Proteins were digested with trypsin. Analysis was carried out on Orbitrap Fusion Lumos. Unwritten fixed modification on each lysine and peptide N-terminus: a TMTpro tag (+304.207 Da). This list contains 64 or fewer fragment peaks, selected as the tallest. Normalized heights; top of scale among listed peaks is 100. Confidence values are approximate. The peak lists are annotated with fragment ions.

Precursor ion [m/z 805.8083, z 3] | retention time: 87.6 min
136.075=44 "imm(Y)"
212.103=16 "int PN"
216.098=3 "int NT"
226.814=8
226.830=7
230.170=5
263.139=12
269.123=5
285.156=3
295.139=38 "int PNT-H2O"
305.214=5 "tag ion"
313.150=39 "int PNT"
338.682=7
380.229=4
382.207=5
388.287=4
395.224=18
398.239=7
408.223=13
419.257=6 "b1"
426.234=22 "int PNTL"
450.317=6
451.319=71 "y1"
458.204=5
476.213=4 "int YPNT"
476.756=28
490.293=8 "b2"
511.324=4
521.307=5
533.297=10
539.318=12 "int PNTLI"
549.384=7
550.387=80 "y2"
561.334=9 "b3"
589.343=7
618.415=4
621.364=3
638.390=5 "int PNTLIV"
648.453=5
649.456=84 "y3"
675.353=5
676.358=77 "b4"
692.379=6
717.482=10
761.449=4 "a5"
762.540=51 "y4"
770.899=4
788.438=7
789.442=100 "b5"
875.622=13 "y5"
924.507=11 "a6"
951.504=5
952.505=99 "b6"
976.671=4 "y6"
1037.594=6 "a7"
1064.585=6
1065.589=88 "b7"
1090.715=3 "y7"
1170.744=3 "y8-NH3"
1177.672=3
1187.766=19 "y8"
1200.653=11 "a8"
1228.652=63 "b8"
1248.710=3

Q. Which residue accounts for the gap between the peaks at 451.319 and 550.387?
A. The interval measures 99.068 and matches valine (V), residue mass 99.068.

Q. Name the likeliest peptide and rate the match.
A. NAADLYLYPNTLIVVK (confident)

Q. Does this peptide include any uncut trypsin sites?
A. No missed cleavages.

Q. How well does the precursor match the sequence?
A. We calculate m/z 805.8096, so the error is -1.6 ppm.

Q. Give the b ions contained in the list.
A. b1, b2, b3, b4, b5, b6, b7 and b8.

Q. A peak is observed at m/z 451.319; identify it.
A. m/z 451.319 is assigned as y1, that is, the last residue (K), charge 1+.